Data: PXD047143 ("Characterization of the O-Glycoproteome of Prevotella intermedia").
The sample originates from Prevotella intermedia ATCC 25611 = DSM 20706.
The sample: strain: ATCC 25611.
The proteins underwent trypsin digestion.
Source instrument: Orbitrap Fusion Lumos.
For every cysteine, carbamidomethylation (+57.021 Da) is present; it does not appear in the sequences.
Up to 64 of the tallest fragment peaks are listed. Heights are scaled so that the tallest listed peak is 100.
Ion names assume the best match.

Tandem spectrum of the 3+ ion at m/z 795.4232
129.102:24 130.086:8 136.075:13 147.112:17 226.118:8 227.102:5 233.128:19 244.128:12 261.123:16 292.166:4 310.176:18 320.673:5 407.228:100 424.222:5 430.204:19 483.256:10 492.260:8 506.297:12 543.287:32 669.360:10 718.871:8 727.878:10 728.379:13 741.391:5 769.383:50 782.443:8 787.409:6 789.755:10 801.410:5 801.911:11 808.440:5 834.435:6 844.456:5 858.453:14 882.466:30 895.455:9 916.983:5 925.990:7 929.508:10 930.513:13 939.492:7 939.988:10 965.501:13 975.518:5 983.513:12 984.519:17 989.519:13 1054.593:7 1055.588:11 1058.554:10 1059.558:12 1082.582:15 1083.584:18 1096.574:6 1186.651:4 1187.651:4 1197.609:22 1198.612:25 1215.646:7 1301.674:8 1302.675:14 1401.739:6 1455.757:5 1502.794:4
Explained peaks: 147.112 is y1 +K; 769.383 is y7; 882.466 is y8 +L; 1082.582 is y10 +SL; 1197.609 is y11 +D; 801.911 is y14^2 +NYK; 782.443 is b7; 1059.558 is b9 +NY; 1187.651 is b10 +K; 1302.675 is b11 +D; 1502.794 is b13 +SL; 808.440 is b14^2 +L; 939.492 is b16^2 +YV; 129.102 is y1-H2O; 130.086 is y1-NH3; 1055.588 is y19-H2O^2; 930.513 is b16-H2O^2; 789.755 is parent-NH3^3; 136.075 is imm. Y; 939.988 is b16^2 iso1; 1083.584 is y10 iso1; 1198.612 is y11 iso1
Proposed peptide: [+43.0058]-NVVINAKNYKDSLLYVSAMAK (30%)